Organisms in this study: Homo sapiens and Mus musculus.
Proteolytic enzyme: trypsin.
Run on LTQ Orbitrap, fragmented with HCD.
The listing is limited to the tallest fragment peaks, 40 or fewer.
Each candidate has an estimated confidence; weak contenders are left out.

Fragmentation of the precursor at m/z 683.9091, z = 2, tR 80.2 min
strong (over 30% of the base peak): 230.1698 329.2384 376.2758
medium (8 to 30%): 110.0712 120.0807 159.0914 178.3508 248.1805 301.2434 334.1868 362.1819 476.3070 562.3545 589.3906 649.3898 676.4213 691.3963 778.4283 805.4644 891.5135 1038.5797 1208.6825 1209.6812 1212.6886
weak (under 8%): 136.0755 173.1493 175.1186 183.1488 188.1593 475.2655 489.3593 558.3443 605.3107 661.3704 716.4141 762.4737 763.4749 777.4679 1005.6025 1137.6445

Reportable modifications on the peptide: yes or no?
Yes, it is modified: a TMT 6/10/11-plex tag on the N-terminus and a TMT 6/10/11-plex tag on K7.

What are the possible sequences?
[+229.1629]-VFLSEWK[+229.1629], 99%

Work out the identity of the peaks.
- y1+, 376.2758
- y2+, 562.3545
- y3+, 691.3963
- y4+, 778.4283
- y5+, 891.5135
- y6+, 1038.5797
- b1+, 329.2384
- b2+, 476.3070
- b3+, 589.3906
- b4+, 676.4213
- b5+, 805.4644
- a1+, 301.2434
- a5+, 777.4679
- immonium F, 120.0807
- immonium W, 159.0914
- whole tag, 230.1698

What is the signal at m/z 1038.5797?
m/z 1038.5797 is due to y6+, that is, the last 6 residues (FLSEWK), charge 1+.